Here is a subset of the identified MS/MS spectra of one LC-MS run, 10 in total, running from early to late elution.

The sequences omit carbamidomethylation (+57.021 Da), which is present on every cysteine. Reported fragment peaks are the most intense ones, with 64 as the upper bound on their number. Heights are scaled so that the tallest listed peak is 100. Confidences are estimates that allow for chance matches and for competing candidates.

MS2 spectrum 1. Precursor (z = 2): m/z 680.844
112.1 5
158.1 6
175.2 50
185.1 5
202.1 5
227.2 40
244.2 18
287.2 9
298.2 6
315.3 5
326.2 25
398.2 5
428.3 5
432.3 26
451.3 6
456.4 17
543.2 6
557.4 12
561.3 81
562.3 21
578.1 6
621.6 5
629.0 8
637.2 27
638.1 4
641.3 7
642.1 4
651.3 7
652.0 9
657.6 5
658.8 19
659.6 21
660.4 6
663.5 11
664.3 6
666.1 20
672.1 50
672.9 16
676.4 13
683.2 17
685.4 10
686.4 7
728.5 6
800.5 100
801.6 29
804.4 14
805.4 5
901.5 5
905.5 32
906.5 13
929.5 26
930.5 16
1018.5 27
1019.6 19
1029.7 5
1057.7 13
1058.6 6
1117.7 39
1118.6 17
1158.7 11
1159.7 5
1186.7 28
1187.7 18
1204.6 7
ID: SRVLTQDEQER
Certainty: high
Close rivals: none in contention
Interpreted peaks: 175.2 [y1]; 432.3 [y3]; 561.3 [y4]; 676.4 [y5]; 804.4 [y6]; 905.5 [y7]; 1018.5 [y8]; 1117.7 [y9]; 244.2 [b2]; 456.4 [b4]; 557.4 [b5]; 685.4 [b6]; 800.5 [b7]; 929.5 [b8]; 1057.7 [b9]; 1186.7 [b10]; 158.1 [y1-NH3]; 287.2 [y2-NH3]; 543.2 [y4-H2O]; 227.2 [b2-NH3]; 326.2 [b3-NH3]; 315.3 [a3]; 428.3 [a4]; 657.6 [a6]; 901.5 [a8]; 1029.7 [a9]; 1158.7 [a10]; 672.1 [p-H2O 2+]; 562.3 [y4 M+1]; 801.6 [b7 M+1]; 805.4 [y6 M+1]; 906.5 [y7 M+1]; 930.5 [b8 M+1]; 1019.6 [y8 M+1]; 1058.6 [b9 M+1]; 1118.6 [y9 M+1]; 1187.7 [b10 M+1]

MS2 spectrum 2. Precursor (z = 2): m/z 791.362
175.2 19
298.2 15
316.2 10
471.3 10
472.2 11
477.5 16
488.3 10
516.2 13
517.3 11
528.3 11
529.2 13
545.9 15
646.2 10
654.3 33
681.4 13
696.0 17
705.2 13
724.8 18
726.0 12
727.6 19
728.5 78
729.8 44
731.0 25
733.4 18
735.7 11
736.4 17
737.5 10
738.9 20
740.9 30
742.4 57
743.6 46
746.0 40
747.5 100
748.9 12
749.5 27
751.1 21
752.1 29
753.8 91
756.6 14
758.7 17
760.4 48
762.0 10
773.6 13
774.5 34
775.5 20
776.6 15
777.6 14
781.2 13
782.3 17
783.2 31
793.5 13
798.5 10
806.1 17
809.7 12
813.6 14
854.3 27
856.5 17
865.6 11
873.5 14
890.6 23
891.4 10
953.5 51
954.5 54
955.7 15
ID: EAEGEIPQSAHEER
Certainty: fairly high
Close rivals: none in contention
Interpreted peaks: 175.2 [y1]; 728.5 [y6]; 856.5 [y7]; 953.5 [y8]; 477.5 [y8 2+]; 516.2 [b5]; 854.3 [b8]; 782.3 [p-H2O 2+]

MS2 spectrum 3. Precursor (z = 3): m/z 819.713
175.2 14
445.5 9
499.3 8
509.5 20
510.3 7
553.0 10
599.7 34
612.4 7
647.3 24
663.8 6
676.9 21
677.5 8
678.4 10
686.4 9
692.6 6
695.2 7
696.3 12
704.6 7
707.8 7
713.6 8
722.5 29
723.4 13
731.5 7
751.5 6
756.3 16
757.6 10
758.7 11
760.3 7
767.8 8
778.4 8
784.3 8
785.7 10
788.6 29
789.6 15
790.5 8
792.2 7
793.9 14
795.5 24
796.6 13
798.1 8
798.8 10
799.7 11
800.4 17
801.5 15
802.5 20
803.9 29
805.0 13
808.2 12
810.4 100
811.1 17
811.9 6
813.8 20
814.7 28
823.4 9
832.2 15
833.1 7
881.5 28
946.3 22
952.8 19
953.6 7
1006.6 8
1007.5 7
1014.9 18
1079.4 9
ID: GENEHEVSGEVGTDKEVTDNRR
Certainty: high
Close rivals: none in contention
Interpreted peaks: 175.2 [y1]; 509.5 [y8 2+]; 695.2 [y12 2+]; 788.6 [y14 2+]; 832.2 [y15 2+]; 881.5 [y16 2+]; 946.3 [y17 2+]; 1014.9 [y18 2+]; 676.9 [y18 3+]; 1079.4 [y19 2+]; 696.3 [b6]; 599.7 [b17 3+]; 778.4 [b7-NH3]; 445.5 [y7 2+ or y3]; 813.8 [p-H2O 3+]

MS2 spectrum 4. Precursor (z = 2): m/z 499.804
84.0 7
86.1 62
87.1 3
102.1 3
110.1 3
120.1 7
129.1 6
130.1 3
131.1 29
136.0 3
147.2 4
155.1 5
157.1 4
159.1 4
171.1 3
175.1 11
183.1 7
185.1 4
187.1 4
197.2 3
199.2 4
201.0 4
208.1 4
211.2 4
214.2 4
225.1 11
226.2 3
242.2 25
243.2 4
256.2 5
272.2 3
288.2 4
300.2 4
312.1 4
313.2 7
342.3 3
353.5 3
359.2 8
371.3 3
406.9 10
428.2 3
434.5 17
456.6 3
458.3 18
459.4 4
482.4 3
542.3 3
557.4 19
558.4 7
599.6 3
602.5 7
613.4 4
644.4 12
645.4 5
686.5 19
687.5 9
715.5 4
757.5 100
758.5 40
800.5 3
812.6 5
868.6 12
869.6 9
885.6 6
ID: LQAEVVALR
Certainty: high
Close rivals: none in contention
Interpreted peaks: 175.1 [y1]; 288.2 [y2]; 359.2 [y3]; 458.3 [y4]; 557.4 [y5]; 686.5 [y6]; 757.5 [y7]; 242.2 [b2]; 313.2 [b3]; 157.1 [y1-H2O]; 342.3 [y3-NH3]; 868.6 [y8-NH3]; 434.5 [y8-H2O 2+]; 225.1 [b2-NH3]; 214.2 [a2]; 459.4 [y4 M+1]; 558.4 [y5 M+1]; 687.5 [y6 M+1]; 758.5 [y7 M+1]; 869.6 [y8-NH3 M+1]

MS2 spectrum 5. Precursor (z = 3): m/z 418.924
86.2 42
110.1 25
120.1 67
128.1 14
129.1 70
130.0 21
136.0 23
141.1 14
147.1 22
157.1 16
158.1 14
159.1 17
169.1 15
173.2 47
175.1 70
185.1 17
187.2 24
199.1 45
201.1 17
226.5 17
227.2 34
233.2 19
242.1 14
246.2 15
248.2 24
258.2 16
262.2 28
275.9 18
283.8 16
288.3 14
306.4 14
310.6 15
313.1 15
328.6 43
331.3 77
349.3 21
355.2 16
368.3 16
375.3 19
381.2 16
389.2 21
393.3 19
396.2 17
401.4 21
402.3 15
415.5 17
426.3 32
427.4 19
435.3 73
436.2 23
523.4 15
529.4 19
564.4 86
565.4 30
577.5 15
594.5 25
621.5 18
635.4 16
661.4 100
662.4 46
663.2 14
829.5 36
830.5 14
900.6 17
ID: LLKAPAPEFLR
Certainty: high
Close rivals: none in contention
Interpreted peaks: 175.1 [y1]; 288.3 [y2]; 435.3 [y3]; 564.4 [y4]; 661.4 [y5]; 331.3 [y5 2+]; 829.5 [y7]; 415.5 [y7 2+]; 900.6 [y8]; 227.2 [b2]; 355.2 [b3]; 426.3 [b4]; 523.4 [b5]; 262.2 [b5 2+]; 594.5 [b6]; 157.1 [y1-H2O]; 199.1 [a2]; 86.2 [imm. L/I]; 120.1 [imm. F]; 436.2 [y3 M+1]; 565.4 [y4 M+1]; 662.4 [y5 M+1]; 830.5 [y7 M+1]

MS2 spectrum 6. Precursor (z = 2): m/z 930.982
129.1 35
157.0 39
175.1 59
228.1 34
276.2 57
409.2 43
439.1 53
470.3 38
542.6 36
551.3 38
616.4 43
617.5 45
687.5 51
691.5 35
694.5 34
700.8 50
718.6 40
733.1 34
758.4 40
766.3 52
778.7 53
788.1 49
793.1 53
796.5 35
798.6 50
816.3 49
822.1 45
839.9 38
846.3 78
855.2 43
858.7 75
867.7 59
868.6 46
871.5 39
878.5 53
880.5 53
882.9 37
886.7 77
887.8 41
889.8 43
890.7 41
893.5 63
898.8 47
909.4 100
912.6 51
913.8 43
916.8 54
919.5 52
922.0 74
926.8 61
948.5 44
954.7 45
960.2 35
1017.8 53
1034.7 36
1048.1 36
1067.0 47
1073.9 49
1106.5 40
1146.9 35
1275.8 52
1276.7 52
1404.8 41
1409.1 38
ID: LNTQEEETESSLVLLR
Certainty: high
Close rivals: none in contention
Interpreted peaks: 175.1 [y1]; 700.8 [y6]; 916.8 [y8]; 1017.8 [y9]; 1146.9 [y10]; 1275.8 [y11]; 1404.8 [y12]; 228.1 [b2]; 922.0 [p-H2O 2+]; 1276.7 [y11 M+1]

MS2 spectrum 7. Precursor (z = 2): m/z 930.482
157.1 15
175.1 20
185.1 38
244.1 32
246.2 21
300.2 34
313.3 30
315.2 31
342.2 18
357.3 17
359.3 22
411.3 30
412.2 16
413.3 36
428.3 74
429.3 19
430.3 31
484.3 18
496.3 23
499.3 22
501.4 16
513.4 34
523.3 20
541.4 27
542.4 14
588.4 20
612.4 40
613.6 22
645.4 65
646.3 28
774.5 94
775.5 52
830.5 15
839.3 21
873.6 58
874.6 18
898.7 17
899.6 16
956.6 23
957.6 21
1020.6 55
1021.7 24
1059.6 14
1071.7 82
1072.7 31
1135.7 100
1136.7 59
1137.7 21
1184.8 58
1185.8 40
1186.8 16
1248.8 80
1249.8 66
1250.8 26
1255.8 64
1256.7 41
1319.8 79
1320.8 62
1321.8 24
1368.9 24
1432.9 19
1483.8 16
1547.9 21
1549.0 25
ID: LAQDLALDM[Oxidation]VEGSAALAR
Certainty: high
Close rivals: none in contention
Interpreted peaks: 175.1 [y1]; 246.2 [y2]; 359.3 [y3]; 430.3 [y4]; 501.4 [y5]; 588.4 [y6]; 645.4 [y7]; 774.5 [y8]; 873.6 [y9]; 1020.6 [y10]; 1135.7 [y11]; 1248.8 [y12]; 1319.8 [y13]; 1432.9 [y14]; 1547.9 [y15]; 185.1 [b2]; 313.3 [b3]; 428.3 [b4]; 541.4 [b5]; 612.4 [b6]; 342.2 [y3-NH3]; 413.3 [y4-NH3]; 411.3 [b4-NH3]; 523.3 [b5-H2O]; 1483.8 [b15-H2O]; 513.4 [a5]; 157.1 [y1-H2O or a2]; 429.3 [b4 M+1]; 646.3 [y7 M+1]; 775.5 [y8 M+1]; 874.6 [y9 M+1]; 1021.7 [y10 M+1]; 1136.7 [y11 M+1]; 1249.8 [y12 M+1]; 1320.8 [y13 M+1]

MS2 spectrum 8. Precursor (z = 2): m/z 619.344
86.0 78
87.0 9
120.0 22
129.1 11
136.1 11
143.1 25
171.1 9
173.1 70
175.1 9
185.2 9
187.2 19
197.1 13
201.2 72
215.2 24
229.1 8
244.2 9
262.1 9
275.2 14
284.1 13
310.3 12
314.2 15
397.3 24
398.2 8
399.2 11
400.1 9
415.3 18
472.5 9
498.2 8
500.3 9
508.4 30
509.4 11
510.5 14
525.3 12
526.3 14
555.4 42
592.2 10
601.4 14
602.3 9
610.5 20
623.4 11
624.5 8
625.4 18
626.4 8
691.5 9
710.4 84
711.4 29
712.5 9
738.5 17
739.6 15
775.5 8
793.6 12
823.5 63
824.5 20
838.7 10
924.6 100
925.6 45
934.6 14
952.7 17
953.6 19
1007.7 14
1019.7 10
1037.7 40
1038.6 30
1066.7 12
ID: SLLTLSDVFSR
Certainty: high
Close rivals: none in contention
Interpreted peaks: 175.1 [y1]; 262.1 [y2]; 508.4 [y4]; 623.4 [y5]; 710.4 [y6]; 823.5 [y7]; 924.6 [y8]; 1037.7 [y9]; 201.2 [b2]; 314.2 [b3]; 415.3 [b4]; 244.2 [y2-H2O]; 397.3 [b4-H2O]; 173.1 [a2]; 510.5 [b5-H2O or y9-H2O 2+]; 610.5 [p-H2O 2+]; 86.0 [imm. L/I]; 120.0 [imm. F]; 398.2 [b4-H2O M+1]; 509.4 [y4 M+1]; 711.4 [y6 M+1]; 824.5 [y7 M+1]; 925.6 [y8 M+1]; 1038.6 [y9 M+1]

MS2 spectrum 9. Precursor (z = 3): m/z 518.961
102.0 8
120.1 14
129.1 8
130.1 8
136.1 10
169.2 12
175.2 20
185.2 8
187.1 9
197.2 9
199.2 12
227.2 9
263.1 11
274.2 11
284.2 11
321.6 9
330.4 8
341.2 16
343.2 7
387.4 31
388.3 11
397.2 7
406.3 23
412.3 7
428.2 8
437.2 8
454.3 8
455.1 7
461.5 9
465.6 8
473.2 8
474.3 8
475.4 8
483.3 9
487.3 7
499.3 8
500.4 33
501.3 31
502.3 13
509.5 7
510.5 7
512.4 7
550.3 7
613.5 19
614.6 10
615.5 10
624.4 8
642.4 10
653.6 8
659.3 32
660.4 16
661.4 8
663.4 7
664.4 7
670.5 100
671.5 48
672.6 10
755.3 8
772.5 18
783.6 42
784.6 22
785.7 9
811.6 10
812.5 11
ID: ACSPNELLGLLLVR
Certainty: high
Close rivals: none in contention
Interpreted peaks: 175.2 [y1]; 274.2 [y2]; 387.4 [y3]; 500.4 [y4]; 613.5 [y5]; 670.5 [y6]; 783.6 [y7]; 659.3 [b6]; 772.5 [b7]; 653.6 [y12-H2O 2+ or y6-NH3]; 388.3 [y3 M+1]; 660.4 [b6 M+1]; 671.5 [y6 M+1]; 784.6 [y7 M+1]

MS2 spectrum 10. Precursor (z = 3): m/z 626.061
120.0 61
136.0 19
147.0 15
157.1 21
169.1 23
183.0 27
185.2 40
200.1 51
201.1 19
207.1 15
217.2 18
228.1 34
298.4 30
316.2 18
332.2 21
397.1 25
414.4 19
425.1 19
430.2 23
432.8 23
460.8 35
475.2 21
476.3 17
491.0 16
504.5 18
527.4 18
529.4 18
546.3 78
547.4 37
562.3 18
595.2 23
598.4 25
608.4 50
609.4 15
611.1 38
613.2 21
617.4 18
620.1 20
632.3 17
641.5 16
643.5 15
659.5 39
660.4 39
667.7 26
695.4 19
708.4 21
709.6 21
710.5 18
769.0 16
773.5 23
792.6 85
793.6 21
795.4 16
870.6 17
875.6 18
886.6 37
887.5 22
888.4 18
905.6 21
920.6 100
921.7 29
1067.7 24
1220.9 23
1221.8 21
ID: NLLTTLPAFLPPLKLPK
Certainty: high
Close rivals: none in contention
Interpreted peaks: 147.0 [y1]; 598.4 [y5]; 695.4 [y6]; 792.6 [y7]; 905.6 [y8]; 562.3 [y10 2+]; 1220.9 [y11]; 611.1 [y11 2+]; 667.7 [y12 2+]; 228.1 [b2]; 200.1 [a2]; 620.1 [p-H2O 3+]; 120.0 [imm. F]; 793.6 [y7 M+1]; 1221.8 [y11 M+1]

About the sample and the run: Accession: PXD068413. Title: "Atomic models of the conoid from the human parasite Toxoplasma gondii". The sample is from Toxoplasma gondii. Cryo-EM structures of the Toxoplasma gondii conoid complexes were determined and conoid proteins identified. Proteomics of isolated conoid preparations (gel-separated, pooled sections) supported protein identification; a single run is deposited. The peptides result from digestion with trypsin. The measurements were made on Orbitrap Eclipse. Fragment masses are of low resolution, good to about 0.5 m/z.